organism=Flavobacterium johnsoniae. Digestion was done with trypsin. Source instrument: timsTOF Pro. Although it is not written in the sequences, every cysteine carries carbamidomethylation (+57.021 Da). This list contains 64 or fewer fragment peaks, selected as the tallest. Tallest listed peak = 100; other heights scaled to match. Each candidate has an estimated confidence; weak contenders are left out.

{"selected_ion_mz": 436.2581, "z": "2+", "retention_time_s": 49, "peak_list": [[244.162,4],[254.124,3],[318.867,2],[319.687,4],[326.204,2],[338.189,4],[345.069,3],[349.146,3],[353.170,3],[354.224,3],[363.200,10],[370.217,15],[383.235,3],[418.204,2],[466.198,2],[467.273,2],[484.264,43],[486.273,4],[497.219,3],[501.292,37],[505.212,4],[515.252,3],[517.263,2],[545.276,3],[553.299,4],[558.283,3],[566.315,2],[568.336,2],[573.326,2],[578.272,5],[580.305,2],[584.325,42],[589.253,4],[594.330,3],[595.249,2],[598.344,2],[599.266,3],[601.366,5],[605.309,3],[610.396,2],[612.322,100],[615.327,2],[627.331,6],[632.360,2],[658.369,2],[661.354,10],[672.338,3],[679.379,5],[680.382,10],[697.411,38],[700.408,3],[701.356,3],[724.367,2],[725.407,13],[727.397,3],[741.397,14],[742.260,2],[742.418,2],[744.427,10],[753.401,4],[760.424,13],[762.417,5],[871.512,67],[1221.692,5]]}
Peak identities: 601.366 y5, 370.217 b3, 484.264 b4, 612.322 b5, 725.407 b6, 363.200 b6++, 254.124 b2-NH3, 584.325 a5, 697.411 a6, 871.512 parent
Assignment: NRVNQIK, probability 90%
Elemental formula: C36H66N14O11
Monoisotopic mass: 870.5035 Da
Bonds covered: 5 of 6
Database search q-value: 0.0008
Protein: Chaperonin GroEL (groEL, A5FIV1)
Taxon: Flavobacterium johnsoniae
Neutral mass: 870.502 Da
Order taken from the database: N1-R2